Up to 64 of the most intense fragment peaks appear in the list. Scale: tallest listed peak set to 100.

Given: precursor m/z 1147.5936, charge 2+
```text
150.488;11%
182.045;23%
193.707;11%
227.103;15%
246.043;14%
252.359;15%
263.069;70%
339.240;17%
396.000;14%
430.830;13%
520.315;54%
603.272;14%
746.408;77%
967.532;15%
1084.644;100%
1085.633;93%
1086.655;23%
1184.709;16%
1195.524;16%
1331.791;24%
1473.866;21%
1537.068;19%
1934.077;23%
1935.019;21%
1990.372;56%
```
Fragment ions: 263.069 b2, 339.240 internal-PLK, 520.315 y4, 746.408 y6, 1084.644 y9
Interpretation: DM(ox)VPESFAAFVPLKPEPIYK
Certainty: tentative, 60%

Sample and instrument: Organisms in this study: Spodoptera frugiperda and Trichoplusia ni. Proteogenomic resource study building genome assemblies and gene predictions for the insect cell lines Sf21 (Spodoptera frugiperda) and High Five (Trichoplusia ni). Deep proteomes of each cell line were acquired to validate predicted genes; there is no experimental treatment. The sample was digested using trypsin. Fragment m/z values are singly charged equivalents where a charge could be assigned, and as recorded otherwise.